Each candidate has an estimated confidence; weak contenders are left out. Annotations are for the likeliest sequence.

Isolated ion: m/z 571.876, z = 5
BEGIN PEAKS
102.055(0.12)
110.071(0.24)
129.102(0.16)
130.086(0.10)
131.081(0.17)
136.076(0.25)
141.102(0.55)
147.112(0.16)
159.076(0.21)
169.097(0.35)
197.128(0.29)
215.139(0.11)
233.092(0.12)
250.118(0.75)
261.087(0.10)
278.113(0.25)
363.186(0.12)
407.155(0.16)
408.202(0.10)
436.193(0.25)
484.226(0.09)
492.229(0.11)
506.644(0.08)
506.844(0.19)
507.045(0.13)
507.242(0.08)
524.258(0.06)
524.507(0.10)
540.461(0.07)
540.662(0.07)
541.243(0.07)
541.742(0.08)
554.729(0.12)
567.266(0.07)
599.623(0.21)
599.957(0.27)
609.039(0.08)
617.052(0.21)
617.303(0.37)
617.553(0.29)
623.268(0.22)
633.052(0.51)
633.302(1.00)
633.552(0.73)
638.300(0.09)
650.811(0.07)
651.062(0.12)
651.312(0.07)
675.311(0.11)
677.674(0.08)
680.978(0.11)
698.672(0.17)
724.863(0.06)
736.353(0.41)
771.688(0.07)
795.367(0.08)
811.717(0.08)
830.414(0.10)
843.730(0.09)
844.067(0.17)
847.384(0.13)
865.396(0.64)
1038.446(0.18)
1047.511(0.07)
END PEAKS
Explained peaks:
147.112	y1 +K
724.863	y13^2
1047.511	y20^2
698.672	y20^3
843.730	y25^3
159.076	b2 +AS
129.102	y1-H2O
130.086	y1-NH3
131.081	a2
102.055	imm. E
110.071	imm. H
844.067	y25^3+i
ID: ASPAPGSGHPEGPGAHLDM[Oxidation]NSLDRAQAAK (60%)

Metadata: Source organism: Homo sapiens. Recorded for this sample: method: Q Exactive, LC-MS/MS. For digestion, trypsin was used. For these spectra the fragmentation method was HCD.